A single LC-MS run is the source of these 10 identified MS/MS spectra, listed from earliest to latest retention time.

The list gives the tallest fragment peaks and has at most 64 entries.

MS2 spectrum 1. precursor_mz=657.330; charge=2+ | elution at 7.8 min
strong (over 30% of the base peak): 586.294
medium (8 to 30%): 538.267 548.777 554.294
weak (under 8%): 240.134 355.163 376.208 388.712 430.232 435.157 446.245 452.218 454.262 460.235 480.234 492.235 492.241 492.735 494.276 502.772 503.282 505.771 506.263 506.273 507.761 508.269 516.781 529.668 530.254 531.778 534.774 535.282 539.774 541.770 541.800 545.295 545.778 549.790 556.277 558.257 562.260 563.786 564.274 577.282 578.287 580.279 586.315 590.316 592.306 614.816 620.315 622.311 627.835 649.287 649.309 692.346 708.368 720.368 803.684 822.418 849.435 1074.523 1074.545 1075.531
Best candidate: AAPPQEQKQM[Oxidation]LG
Certainty: 0.90
Measured neutral mass: 1312.645 Da
Fragment matches: b3 (240.134); int. PQE (355.163); y8-H2O^2 (480.234); y10-CH4SO^2 (554.294); y10-H2O^2 (577.282); y10^2 (586.294); y5 (592.306); int. PPQEQK (708.368); y6 (720.368); y9 (1074.523)

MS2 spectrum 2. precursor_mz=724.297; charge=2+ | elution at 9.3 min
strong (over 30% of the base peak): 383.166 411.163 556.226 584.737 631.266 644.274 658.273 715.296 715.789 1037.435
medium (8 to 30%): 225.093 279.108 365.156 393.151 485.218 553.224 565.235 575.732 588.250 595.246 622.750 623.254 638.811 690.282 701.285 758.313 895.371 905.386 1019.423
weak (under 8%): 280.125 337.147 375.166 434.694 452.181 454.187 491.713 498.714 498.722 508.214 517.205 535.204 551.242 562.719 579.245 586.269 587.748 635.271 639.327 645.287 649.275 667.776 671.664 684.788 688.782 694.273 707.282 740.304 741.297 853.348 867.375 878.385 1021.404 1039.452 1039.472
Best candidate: ADSHPSYHTDGFN
Certainty: 0.99
Measured neutral mass: 1446.579 Da
Fragment matches: y2 (280.125); y3 (337.147); a4 (383.166); b4-H2O (393.151); b4 (411.163); y4 (452.181); int. HPSY (485.218); b9^2 (498.714); b5 (508.214); int. YHTD (517.205); y5 (553.224); b10^2 (556.226); b11-H2O^2 (575.732); y10-NH3^2 (579.245); b11^2 (584.737); y10^2 (587.748); b6 (595.246); y11-NH3^2 (622.750); y11-NH3^2 iso1 (623.254); y11^2 (631.266); b12-H2O^2 (649.275); b12^2 (658.273); y12^2 (688.782); y6 (690.282); int. PSYHTD (701.285); precursor-H2O^2 (715.296); precursor-NH3^2 (715.789); b7-H2O (740.304); b7 (758.313); y7 (853.348); a8 (867.375); b8 (895.371); y9-H2O (1019.423); y9 (1037.435)

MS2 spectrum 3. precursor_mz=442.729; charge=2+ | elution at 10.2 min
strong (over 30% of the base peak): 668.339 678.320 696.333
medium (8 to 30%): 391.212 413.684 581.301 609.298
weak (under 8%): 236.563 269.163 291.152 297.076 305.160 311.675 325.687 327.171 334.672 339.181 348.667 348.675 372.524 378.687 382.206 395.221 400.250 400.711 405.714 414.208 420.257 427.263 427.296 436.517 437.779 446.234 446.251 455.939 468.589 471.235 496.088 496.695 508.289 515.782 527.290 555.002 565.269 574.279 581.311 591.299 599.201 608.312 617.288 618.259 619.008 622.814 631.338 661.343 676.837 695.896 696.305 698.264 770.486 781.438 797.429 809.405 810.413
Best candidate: STRTYSLG
Certainty: 0.95
Measured neutral mass: 883.443 Da
Fragment matches: b6^2 (348.667); b4 (446.234); a5 (581.301); b5-H2O (591.299); b5 (609.298); a6 (668.339); b6-H2O (678.320); b6 (696.333); y7 (797.429); b7 (809.405)

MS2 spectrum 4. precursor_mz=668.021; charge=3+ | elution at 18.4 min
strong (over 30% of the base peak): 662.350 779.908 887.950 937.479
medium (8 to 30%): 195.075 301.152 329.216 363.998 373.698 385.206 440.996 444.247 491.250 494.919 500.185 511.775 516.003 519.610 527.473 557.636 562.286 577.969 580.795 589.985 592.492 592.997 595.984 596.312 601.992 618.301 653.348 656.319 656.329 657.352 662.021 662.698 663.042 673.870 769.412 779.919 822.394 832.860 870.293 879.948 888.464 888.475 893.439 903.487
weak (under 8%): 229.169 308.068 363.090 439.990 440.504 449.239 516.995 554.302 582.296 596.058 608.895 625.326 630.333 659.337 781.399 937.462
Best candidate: KVTDPDIQTTKGRDLDSL
Certainty: 0.90
Measured neutral mass: 2001.041 Da
Fragment matches: b3 (329.216); b7^2 (385.206); b4 (444.247); b8^2 (449.239); b9-NH3^2 (491.250); y17^3 (625.326); b6 (656.329); precursor-H2O^3 (662.021); precursor-NH3^3 (662.350); y12^2 (673.870); b7 (769.412); y14^2 (779.908); y16^2 (887.950); y8 (903.487); y17^2 (937.479)

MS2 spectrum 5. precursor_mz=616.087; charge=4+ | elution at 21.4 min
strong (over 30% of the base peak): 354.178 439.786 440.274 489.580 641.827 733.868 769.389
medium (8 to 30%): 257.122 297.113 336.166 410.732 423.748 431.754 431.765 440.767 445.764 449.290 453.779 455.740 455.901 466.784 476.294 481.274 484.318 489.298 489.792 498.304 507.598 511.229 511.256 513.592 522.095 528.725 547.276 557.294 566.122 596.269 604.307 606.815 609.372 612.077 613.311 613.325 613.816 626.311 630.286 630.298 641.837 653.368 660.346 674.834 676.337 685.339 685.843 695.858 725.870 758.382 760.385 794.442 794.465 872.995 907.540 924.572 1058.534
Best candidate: QKKLQQGIAPSGPAGELKFEPHT
Certainty: 0.90
Measured neutral mass: 2460.319 Da
Fragment matches: y2 (257.122); y3-H2O (336.166); y3 (354.178); b8-H2O^2 (453.779); b9-H2O^2 (489.298); y14^3 (489.580); b9-NH3^2 (489.792); b9^2 (498.304); int. FEPH (511.229); y11-H2O^2 (604.307); b5-NH3 (609.372); y11^2 (613.311); y11^2 iso1 (613.816); y5 (630.286); y12^2 (641.827); y13-H2O^2 (676.337); y13^2 (685.339); y13^2 iso1 (685.843); y14^2 (733.868); y6 (758.382); y15-H2O^2 (760.385); y15^2 (769.389); b7-NH3 (794.442); b8-NH3 (907.540); b8 (924.572)

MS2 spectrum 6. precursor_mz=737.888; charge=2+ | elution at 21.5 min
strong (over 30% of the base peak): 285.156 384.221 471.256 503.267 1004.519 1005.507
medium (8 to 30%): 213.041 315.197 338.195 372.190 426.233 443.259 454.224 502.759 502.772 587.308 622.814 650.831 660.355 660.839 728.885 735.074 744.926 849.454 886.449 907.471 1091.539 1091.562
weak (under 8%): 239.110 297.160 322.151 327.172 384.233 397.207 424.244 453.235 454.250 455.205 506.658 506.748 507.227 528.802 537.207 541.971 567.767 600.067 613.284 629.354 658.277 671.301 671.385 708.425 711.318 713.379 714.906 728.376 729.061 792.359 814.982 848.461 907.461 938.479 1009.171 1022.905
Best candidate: GVQVSPPNENVVVH
Certainty: 0.90
Measured neutral mass: 1473.761 Da
Fragment matches: b3 (285.156); b4 (384.221); a5 (443.259); b5-NH3 (454.224); b5 (471.256); y9^2 (502.759); y11-NH3^2 (587.308); y12-H2O^2 (650.831); precursor-H2O^2 (728.885); y8 (907.461); y9 (1004.519); y10 (1091.539)

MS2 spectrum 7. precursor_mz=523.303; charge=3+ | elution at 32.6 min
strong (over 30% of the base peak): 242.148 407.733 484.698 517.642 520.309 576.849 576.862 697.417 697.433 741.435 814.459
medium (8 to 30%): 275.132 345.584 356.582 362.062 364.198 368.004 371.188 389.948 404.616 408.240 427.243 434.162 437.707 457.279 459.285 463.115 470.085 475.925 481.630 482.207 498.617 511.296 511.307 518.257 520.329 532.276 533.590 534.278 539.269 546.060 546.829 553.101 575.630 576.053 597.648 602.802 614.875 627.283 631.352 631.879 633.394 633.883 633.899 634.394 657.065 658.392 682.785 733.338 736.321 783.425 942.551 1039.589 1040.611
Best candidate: SSGALLPKPQMRGLL
Certainty: 0.90
Measured neutral mass: 1566.887 Da
Fragment matches: int. GAL (242.148); y7^2 (407.733); b6-H2O (511.296); y9^2 (520.309); y10^2 (576.849); y11^2 (633.394); y13^2 (697.417); y7 (814.459); y8 (942.551); y9 (1039.589)

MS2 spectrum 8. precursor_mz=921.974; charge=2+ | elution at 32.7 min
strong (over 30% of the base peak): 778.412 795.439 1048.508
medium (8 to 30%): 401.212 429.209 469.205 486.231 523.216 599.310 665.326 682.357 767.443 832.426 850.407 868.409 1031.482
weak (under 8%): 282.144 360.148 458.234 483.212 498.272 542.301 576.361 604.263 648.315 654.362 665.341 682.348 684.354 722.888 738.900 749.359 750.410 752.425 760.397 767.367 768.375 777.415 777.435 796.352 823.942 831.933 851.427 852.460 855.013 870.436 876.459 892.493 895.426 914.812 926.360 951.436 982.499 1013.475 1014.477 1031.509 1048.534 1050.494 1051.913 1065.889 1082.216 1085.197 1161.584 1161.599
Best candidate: SNNLGPVLPPTNVGSNTY-[Amidated]
Certainty: 0.90
Measured neutral mass: 1841.933 Da
Fragment matches: y2 (282.144); int. GSNT (360.148); a4 (401.212); b4 (429.209); a5 (458.234); b5-NH3 (469.205); y4 (483.212); b5 (486.231); y5-NH3 (523.216); b7-NH3 (665.326); b7 (682.348); a8 (767.443); b8-H2O (777.435); b8-NH3 (778.412); b8 (795.439); b9 (892.493); y9 (951.436); y10-NH3 (1031.482); y10 (1048.508); y11 (1161.584)

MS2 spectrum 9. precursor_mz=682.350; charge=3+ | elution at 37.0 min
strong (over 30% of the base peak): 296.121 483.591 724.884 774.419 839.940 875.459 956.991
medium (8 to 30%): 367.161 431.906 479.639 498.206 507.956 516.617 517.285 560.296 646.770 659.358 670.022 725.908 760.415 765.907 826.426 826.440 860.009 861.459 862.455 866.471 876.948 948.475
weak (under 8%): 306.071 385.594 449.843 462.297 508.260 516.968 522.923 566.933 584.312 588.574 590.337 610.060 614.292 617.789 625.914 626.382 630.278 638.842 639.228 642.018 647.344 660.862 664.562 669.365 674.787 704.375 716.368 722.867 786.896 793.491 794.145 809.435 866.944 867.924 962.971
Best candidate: TRVSKFSTWINQVMAYN
Certainty: 0.90
Measured neutral mass: 2044.028 Da
Fragment matches: y2 (296.121); y3 (367.161); y4 (498.206); b11^2 (660.862); b12-NH3^2 (716.368); b12^2 (724.884); b13-NH3^2 (765.907); b13^2 (774.419); b14^2 (839.940); b15-NH3^2 (866.944); b15^2 (875.459); b16-NH3^2 (948.475); b16^2 (956.991)

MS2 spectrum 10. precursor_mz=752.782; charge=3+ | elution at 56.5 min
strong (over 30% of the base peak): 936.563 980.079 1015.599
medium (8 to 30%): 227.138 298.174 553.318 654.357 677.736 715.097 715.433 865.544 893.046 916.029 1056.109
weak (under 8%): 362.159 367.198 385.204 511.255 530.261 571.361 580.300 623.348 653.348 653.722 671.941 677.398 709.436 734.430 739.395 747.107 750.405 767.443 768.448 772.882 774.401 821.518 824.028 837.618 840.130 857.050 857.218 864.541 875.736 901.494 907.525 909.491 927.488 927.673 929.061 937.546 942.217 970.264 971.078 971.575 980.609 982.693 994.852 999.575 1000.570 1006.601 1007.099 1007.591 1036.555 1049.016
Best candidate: [Acetyl]-ALASSGSGAGLLRFLRLVGQLK
Certainty: 0.90
Measured neutral mass: 2255.324 Da
Fragment matches: b2 (227.138); b3 (298.174); b4-H2O (367.198); b4 (385.204); b6-H2O (511.255); y19^3 (653.722); y11^2 (671.941); y20^3 (677.398); y20^3 iso1 (677.736); y21^3 (715.097); y21^3 iso1 (715.433); precursor-NH3^3 (747.107); y16^2 (864.541); y17^2 (893.046); y18^2 (936.563); y19-H2O^2 (971.078); y19-NH3^2 (971.575); y19^2 (980.079); y20-H2O^2 (1006.601); y20-NH3^2 (1007.099); y20-NH3^2 iso1 (1007.591); y20^2 (1015.599)

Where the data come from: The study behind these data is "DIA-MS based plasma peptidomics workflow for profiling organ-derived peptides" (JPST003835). The sample was obtained from Mus musculus. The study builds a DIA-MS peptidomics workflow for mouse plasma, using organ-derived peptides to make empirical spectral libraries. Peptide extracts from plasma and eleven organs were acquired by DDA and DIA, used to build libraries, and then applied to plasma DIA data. Recorded for this sample: material: pancreas; extract: endogenous peptide extract. The peptides were analyzed without enzymatic digestion. Run on timsTOF HT.